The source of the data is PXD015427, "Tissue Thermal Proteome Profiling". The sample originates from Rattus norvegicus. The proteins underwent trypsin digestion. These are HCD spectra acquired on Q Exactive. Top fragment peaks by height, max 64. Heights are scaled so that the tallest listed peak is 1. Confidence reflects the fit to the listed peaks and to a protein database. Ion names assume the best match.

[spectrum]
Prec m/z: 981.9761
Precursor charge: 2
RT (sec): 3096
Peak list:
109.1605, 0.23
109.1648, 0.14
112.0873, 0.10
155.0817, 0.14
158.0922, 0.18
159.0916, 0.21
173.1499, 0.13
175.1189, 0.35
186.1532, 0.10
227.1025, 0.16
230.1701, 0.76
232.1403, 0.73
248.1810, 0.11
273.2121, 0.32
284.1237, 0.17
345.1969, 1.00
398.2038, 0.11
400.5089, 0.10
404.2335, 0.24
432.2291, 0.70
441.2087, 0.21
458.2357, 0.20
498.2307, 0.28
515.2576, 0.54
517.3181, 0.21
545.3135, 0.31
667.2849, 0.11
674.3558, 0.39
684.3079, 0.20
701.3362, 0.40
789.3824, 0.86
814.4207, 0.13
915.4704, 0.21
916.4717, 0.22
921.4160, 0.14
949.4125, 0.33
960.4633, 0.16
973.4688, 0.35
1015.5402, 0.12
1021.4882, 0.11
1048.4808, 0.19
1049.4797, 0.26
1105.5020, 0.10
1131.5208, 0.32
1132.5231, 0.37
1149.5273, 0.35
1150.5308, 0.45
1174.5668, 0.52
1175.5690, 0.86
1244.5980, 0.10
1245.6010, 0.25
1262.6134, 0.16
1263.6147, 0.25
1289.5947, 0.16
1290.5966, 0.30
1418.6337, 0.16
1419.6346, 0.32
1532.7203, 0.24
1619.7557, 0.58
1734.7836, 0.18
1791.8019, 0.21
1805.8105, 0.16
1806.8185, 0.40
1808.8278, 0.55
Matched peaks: y1 +R at 175.1189; y2 +G at 232.1403; y4 +PE at 458.2357; y5 +G at 515.2576; y6 +W at 701.3362; y7 +I at 814.4207; y8 +T at 915.4704; y10 +C(+57.02)V at 1174.5668; y11 +D at 1289.5947; y12 +E at 1418.6337; b1 +(+229.16)-D at 345.1969; b2 +S at 432.2291; b3 +L at 545.3135; b4 +E at 674.3558; b5 +D at 789.3824; b6 +C(+57.02) at 949.4125; b7 +V at 1048.4808; b8 +T at 1149.5273; b9 +I at 1262.6134; y1-NH3 at 158.0922; y4-NH3 at 441.2087; y5-NH3 at 498.2307; y6-NH3 at 684.3079; b8-H2O at 1131.5208; b9-H2O at 1244.5980; a2 at 404.2335; a3 at 517.3181; a6 at 921.4160; p-NH3++ at 973.4688; int. GP at 155.0817; int. PE at 227.1025; int. GPE at 284.1237; immonium R-NH3 at 112.0873; immonium W at 159.0916; tag ion at 230.1701; y8 iso1 at 916.4717; b8-H2O iso1 at 1132.5231; b8 iso1 at 1150.5308
Interpretation: (+229.16)-DSLEDC(+57.02)VTIWGPEGR 0.99
PTMs: a TMT 6/10/11-plex tag on the N-terminus and carbamidomethylation on C6
Elemental formula: C81[13C]4H132N21[15N]O29S
Calculated monoisotopic mass: 1961.9356 Da
Cleavages seen: 13 of 14
From protein: C-type mannose receptor 2 (Mrc2, Q4TU93)
Residues: 475-489
Taxon: Rattus norvegicus
Order taken from the database: P12-E13